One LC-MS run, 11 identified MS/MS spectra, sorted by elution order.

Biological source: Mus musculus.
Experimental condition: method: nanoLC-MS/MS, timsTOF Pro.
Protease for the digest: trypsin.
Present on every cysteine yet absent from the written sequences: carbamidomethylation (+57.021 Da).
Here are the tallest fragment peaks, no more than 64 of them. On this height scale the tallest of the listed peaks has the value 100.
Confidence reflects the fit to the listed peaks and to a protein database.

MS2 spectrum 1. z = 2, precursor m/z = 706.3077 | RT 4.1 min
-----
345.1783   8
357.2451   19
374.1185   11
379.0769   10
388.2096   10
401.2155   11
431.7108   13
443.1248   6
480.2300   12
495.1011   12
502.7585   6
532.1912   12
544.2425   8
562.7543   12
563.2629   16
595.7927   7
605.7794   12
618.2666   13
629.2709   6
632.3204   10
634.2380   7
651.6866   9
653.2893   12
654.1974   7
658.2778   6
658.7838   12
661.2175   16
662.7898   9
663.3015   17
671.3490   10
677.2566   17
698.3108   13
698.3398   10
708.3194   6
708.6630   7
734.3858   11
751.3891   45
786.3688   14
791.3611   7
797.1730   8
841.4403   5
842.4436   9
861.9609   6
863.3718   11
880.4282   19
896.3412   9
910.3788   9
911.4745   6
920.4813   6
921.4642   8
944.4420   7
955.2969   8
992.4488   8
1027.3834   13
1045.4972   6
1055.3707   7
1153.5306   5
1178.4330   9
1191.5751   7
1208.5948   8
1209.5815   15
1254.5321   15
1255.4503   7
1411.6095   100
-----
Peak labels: 357.25 -> y3+ | 751.39 -> y6+ | 880.43 -> y7+ | 562.75 -> y9++ | 662.79 -> y11++ | 532.19 -> b5+ | 1055.37 -> b9+ | 431.71 -> y7-H2O++ | 992.45 -> y8-NH3+ | 618.27 -> y10-H2O++ | 1411.61 -> prec+ | 374.12 -> internal EDE
Candidates:
  SAEDEEPHCPLK - 0.90

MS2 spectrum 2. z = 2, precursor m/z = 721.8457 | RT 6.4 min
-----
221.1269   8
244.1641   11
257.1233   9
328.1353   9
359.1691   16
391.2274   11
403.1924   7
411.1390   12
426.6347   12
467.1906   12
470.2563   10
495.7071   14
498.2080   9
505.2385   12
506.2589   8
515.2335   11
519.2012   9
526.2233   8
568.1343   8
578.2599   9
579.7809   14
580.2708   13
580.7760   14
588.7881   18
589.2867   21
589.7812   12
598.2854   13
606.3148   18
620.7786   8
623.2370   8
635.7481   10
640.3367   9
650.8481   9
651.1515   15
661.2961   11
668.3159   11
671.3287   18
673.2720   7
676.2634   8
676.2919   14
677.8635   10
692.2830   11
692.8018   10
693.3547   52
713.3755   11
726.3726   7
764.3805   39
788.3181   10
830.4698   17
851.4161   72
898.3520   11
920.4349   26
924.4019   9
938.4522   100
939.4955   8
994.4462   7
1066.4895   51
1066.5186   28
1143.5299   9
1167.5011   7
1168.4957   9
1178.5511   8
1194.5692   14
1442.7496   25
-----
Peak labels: 244.16 -> y2+ | 391.23 -> y3+ | 606.31 -> y5+ | 693.35 -> y6+ | 764.38 -> y7+ | 851.42 -> y8+ | 938.45 -> y9+ | 1066.52 -> y10+ | 1194.57 -> y11+ | 671.33 -> y12++ | 505.24 -> b4+ | 924.40 -> b9+ | 589.29 -> y5-NH3+ | 920.43 -> y9-H2O+ | 588.79 -> y11-H2O++ | 359.17 -> b3-H2O+ | 661.30 -> b6-H2O+ | 221.13 -> a2+ | 257.12 -> internal QQ
Candidates:
  TFQQSSASSQFPK - 0.99

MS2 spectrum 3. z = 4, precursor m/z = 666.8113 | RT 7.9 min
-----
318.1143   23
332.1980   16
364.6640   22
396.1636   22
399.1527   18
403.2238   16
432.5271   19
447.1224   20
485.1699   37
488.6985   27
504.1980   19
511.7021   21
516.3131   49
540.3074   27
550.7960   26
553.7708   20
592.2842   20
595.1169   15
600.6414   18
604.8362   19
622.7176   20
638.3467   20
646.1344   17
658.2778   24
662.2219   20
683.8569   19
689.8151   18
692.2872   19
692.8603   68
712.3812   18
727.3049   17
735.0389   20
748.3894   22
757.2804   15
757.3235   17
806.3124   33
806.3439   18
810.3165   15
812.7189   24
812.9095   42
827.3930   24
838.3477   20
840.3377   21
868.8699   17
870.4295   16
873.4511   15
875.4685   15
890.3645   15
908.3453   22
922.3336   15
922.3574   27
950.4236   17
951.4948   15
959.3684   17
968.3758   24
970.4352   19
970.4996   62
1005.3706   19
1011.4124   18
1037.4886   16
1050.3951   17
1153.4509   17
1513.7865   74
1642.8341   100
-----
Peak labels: 332.20 -> y3+ | 403.22 -> y4+ | 516.31 -> y5+ | 873.45 -> y8+ | 1513.79 -> y14+ | 1642.83 -> y15+ | 806.34 -> b7+ | 511.70 -> b9++ | 604.84 -> y11-H2O++ | 683.86 -> y13-H2O++ | 748.39 -> y14-H2O++ | 812.91 -> y15-H2O++ | 447.12 -> b4-NH3+ | 1005.37 -> b9-NH3+
Candidates:
  DNSM[Oxidation]KVDDTEEASQKPEDILAQGK - 0.90

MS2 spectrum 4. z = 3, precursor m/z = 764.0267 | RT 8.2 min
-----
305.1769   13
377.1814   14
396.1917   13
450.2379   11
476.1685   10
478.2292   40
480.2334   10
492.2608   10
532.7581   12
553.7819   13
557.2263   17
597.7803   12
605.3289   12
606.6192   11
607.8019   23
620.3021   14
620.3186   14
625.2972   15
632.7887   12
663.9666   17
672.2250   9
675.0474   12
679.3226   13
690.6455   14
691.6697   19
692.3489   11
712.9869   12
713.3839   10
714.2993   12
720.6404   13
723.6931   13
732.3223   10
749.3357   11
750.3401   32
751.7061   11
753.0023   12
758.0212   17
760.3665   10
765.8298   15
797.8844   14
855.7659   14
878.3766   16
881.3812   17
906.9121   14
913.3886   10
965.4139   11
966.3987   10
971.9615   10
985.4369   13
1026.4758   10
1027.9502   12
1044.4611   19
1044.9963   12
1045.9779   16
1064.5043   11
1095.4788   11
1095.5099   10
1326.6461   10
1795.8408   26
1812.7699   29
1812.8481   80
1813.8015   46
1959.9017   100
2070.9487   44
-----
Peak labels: 620.30 -> y6+ | 749.34 -> y7+ | 878.38 -> y8+ | 965.41 -> y9+ | 1812.85 -> y17+ | 906.91 -> y17++ | 1959.90 -> y18+ | 478.23 -> b4+ | 732.32 -> y7-NH3+ | 1795.84 -> y17-NH3+ | 971.96 -> y18-NH3++ | 2070.95 -> y19-NH3+ | 985.44 -> b18-H2O++ | 758.02 -> prec-H2O+++ | 377.18 -> internal TQF
Candidates:
  TTQFPSVHAEVQSEETSEGAR - 0.90

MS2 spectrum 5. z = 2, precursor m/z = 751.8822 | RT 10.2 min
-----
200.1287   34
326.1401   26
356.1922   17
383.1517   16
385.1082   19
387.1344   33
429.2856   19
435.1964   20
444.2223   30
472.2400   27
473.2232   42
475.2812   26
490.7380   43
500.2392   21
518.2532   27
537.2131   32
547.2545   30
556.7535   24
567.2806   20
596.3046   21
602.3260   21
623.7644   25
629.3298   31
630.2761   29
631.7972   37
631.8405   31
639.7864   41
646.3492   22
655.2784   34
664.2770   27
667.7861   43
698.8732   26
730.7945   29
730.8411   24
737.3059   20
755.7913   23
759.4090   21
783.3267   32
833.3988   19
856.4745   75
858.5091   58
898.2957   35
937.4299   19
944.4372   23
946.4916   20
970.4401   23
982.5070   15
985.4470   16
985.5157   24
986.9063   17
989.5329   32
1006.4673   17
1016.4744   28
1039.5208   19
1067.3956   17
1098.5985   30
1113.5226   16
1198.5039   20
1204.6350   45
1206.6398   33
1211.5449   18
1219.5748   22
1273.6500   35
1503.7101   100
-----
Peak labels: 856.47 -> y8+ | 985.52 -> y9+ | 1098.60 -> y10+ | 500.24 -> b5-H2O+ | 1039.52 -> b10-H2O+
Candidates:
  ETSSIEPLISDSPK - 0.90

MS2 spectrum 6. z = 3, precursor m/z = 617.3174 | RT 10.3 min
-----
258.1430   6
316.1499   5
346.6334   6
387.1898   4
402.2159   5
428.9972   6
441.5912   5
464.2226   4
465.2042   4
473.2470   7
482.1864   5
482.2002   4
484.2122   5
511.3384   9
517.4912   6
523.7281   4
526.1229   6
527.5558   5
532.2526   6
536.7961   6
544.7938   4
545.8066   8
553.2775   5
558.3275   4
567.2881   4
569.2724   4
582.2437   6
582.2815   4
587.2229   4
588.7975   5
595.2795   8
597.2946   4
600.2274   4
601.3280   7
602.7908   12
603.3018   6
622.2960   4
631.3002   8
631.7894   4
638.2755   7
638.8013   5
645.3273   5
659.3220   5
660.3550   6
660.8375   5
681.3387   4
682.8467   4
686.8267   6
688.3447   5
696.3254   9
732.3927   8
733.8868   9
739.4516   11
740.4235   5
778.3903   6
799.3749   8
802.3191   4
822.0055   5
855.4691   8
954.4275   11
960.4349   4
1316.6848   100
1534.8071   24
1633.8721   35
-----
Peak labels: 739.45 -> y6+ | 545.81 -> y9++ | 1316.68 -> y11+ | 732.39 -> y12++ | 1534.81 -> y13+ | 1633.87 -> y14+ | 316.15 -> b3+ | 387.19 -> b4+ | 631.30 -> b6+ | 536.80 -> y9-H2O++ | 601.33 -> y10-H2O++ | 482.20 -> internal DTQH
Candidates:
  SEVAFPEHVDTQHLIK - 0.90

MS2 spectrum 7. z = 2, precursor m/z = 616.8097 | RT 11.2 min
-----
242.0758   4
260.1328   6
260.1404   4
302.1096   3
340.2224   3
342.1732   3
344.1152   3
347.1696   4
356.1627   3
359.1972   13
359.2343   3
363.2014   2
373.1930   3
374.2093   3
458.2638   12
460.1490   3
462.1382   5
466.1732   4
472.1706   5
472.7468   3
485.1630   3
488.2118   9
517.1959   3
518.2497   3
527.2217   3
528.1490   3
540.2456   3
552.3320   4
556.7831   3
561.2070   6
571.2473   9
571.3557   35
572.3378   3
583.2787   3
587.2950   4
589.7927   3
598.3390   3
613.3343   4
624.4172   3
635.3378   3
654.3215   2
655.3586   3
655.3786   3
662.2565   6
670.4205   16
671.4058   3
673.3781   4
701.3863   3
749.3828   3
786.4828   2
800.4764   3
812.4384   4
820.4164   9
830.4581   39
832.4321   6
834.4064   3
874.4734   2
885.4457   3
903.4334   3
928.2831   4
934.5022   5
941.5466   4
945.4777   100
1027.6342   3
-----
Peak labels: 359.20 -> y3+ | 458.26 -> y4+ | 571.36 -> y5+ | 670.42 -> y6+ | 830.46 -> y7+ | 945.48 -> y8+ | 662.26 -> b5+ | 342.17 -> y3-NH3+ | 812.44 -> y7-H2O+ | 260.14 -> a2+ | 302.11 -> internal WD | 462.14 -> internal WDC | 488.21 -> internal DCVL | 561.21 -> internal WDCV
Candidates:
  TWDCVLVSPR - 0.99

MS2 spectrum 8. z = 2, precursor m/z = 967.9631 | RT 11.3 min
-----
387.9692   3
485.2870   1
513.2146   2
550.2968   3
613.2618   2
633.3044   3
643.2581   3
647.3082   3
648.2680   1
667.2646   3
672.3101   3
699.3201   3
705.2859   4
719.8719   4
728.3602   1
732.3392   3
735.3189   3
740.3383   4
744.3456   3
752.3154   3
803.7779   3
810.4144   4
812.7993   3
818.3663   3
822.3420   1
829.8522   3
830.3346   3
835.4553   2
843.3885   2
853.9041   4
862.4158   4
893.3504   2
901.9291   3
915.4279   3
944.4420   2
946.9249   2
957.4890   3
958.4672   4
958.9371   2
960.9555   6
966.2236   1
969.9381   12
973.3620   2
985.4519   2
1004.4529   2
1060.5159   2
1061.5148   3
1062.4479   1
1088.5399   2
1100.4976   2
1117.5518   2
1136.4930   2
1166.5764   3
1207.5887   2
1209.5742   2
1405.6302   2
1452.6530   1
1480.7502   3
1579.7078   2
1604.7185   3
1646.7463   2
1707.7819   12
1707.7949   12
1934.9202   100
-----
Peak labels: 705.29 -> y6+ | 818.37 -> y7+ | 1060.52 -> y9+ | 1207.59 -> y10+ | 1579.71 -> y13+ | 1707.79 -> y14+ | 728.36 -> b6+ | 1004.45 -> b8+ | 1117.55 -> b9+ | 901.93 -> y15-H2O++ | 1934.92 -> prec+
Candidates:
  NLKQEDFELLCPDGTR - 0.90

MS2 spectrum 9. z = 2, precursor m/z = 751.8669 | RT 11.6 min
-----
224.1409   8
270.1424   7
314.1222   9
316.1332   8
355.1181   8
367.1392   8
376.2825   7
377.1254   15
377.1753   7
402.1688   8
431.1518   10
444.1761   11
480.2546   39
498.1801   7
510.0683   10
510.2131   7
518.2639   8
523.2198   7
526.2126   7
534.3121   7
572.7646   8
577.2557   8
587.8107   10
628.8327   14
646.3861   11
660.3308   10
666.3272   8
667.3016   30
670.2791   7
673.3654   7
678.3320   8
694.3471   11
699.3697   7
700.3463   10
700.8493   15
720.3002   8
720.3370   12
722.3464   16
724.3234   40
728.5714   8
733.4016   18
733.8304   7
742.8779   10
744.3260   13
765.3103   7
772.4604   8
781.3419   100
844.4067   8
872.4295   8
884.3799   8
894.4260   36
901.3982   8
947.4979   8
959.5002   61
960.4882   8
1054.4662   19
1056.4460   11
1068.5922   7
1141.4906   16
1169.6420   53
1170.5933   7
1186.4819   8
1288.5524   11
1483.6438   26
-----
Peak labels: 646.39 -> y6+ | 733.40 -> y7+ | 959.50 -> y9+ | 480.25 -> y9++ | 1169.64 -> y11+ | 628.83 -> y12++ | 694.35 -> y13++ | 431.15 -> b4+ | 742.88 -> prec-H2O++
Candidates:
  DMSPLPESEVTLGK - 0.99

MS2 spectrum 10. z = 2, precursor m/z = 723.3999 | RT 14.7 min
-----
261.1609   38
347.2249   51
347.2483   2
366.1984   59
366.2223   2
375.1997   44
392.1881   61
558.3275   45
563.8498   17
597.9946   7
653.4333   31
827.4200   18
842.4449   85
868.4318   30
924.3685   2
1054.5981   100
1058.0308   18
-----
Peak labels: 347.22 -> y3+ | 558.33 -> y5+ | 842.44 -> y7+ | 1054.60 -> y9+ | 261.16 -> b2+
Candidates:
  FLMVIFHNPSLK - 0.90

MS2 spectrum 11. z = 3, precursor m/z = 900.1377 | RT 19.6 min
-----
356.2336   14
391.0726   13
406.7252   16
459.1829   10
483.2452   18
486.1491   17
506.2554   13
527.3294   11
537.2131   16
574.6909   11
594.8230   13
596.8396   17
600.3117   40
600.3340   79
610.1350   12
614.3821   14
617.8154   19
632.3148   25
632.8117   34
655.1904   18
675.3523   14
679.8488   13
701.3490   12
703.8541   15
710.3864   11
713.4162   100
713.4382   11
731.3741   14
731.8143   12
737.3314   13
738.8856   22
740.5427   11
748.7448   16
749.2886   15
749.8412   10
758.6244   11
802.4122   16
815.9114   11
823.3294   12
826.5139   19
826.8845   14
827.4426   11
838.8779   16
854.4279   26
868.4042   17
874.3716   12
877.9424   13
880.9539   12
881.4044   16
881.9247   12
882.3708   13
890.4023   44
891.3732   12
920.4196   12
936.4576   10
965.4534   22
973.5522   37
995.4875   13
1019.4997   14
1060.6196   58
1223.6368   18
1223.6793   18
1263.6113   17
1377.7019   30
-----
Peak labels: 600.33 -> y5+ | 713.42 -> y6+ | 826.51 -> y7+ | 973.55 -> y8+ | 1060.62 -> y9+ | 1223.68 -> y10+ | 506.26 -> b4+ | 1263.61 -> b11+
Candidates:
  TYLQSEEIVAELVYSFLIPEVQK - 0.90